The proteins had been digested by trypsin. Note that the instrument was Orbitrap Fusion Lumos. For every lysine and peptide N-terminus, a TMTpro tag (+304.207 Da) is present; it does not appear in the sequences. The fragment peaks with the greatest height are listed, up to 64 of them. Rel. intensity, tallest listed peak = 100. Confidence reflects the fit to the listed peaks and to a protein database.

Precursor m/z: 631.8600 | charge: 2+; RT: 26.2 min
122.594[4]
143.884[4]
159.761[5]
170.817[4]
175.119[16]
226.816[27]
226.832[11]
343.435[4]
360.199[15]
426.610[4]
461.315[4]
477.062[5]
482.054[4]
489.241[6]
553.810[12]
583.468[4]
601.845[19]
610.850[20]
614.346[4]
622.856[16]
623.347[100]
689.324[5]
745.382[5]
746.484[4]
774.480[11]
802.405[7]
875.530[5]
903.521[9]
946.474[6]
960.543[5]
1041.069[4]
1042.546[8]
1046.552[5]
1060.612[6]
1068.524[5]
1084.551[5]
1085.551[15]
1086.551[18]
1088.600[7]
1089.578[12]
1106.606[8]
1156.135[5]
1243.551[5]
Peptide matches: {"RIAEEGQR": "confident, 99%"}
Mass error: -0.7 ppm
Share of listed intensity explained: 48%
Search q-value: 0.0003
Neutral mass: 1261.705 Da
Order taken from the database: A3-E4
What each peak is: {"y1 +R": 175.119, "y3 +GQ": 360.199, "y4 +E": 489.241, "y6 +AE": 689.324, "y7 +I": 802.405, "b1 +R": 461.315, "b4 +IAE": 774.480, "b5 +E": 903.521, "b6 +G": 960.543, "b7 +Q": 1088.600, "a4": 746.484, "a5": 875.530, "a7": 1060.612, "prec-H2O++": 622.856, "prec-NH3++": 623.347}